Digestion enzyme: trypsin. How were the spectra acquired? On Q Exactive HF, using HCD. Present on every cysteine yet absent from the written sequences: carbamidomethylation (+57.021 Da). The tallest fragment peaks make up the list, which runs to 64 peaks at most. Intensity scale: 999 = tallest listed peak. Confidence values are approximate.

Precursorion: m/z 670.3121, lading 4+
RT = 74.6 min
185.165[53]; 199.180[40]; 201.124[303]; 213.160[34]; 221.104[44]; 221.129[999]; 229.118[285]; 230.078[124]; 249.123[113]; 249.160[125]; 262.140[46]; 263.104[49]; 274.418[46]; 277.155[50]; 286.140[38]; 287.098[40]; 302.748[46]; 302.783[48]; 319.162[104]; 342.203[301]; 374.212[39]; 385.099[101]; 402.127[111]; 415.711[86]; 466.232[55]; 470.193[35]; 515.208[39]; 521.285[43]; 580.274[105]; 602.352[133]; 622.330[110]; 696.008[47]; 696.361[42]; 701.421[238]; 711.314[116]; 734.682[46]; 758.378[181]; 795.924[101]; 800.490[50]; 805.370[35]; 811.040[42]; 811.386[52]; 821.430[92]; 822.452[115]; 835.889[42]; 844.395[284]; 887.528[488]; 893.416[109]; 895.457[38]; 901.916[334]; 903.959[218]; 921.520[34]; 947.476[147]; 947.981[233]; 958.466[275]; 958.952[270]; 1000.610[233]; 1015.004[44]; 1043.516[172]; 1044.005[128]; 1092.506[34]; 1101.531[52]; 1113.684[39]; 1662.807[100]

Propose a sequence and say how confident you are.
TFDNDGLIDGDKFREMLMNFGDK
Assignment confidence: firm

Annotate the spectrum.
y2 262.140, y3 319.162, y4 466.232, y5 580.274, y6 711.314, y12^2 758.378, y14^2 844.395, y15^2 901.916, y16^2 958.466, y17^2 1015.004, y18^2 1043.516, y18^3 696.008, b2 249.123, y14-NH3^2 835.889, y15-NH3^2 893.416, y19-NH3^2 1092.506, a2 221.129, int DGL 286.140, int NDG 287.098, int LID 342.203, int DNDG 402.127

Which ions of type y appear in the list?
y2, y3, y4, y5, y6, y12, y14, y15, y16, y17 and y18.